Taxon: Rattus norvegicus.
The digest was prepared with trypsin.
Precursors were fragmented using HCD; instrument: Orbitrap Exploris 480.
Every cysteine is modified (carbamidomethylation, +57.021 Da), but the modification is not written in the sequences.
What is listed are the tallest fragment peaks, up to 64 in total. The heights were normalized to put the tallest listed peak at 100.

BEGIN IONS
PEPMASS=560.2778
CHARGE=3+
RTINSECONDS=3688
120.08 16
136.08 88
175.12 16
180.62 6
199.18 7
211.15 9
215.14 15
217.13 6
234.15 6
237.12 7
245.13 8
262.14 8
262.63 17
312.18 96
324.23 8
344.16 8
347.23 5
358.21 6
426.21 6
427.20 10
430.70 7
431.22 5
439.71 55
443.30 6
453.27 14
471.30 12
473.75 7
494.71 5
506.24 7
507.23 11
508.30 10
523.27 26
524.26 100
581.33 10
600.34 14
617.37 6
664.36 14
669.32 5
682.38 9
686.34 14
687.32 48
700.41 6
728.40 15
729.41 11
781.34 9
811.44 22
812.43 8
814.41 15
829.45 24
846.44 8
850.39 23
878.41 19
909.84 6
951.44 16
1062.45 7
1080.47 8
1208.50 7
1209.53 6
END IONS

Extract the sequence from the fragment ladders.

The 3+ precursor ion, m/z 560.2778, has neutral mass 1677.812 Da.

y ions in order from the C-terminus, measured from water plus a proton (19.018):
y1 175.12: +156.10 = R
y2 312.18: +137.06 = H
y3 427.20: +115.02 = possibly D
y4 524.26: +97.06 = P
y5 687.32: +163.06 = Y
y6 850.39: +163.07 = Y
y7 951.44: +101.05 = T
Beyond the last y ion, up to the whole peptide (MH+): 727.38 = an open gap

b series, N-terminal end first, starting from the mass of a proton (1.007):
b2 245.13: +244.12 = a gap that may be F + P, or L/I + M (this step gives no order)
b3 358.21: +113.08 = L/I
b4 471.30: +113.09 = L/I
b5 600.34: +129.04 = E
b6 728.40: +128.06 = Q
b7 829.45: +101.05 = T

Sequence with mass gaps: <244.12>LLEQTYYP<115.02>HR. L = Leu or Ile.

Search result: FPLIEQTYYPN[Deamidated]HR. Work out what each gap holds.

244.12 = FP (calculated 244.121)
115.02 = N[Deamidated] (calculated 115.027)
Its calculated mass is 1677.815 Da, and the precursor gives 1677.812.

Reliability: very strong
Fragment assignments:
y1: 175.12
y2: 312.18
y3: 427.20
y4: 524.26
y4^2: 262.63
y5: 687.32
y5^2: 344.16
y6: 850.39
y7: 951.44
b2: 245.13
b3: 358.21
b4: 471.30
b5: 600.34
b6: 728.40
b7: 829.45
y4-NH3: 507.23
b7-H2O: 811.44
b7-NH3: 812.43
a2: 217.13
a4: 443.30
a6: 700.41
internal-PL: 211.15
internal-PLI: 324.23
internal-PLIE: 453.27
internal-PLIEQ: 581.33
internal-PLIEQT: 682.38
F immonium: 120.08
Y immonium: 136.08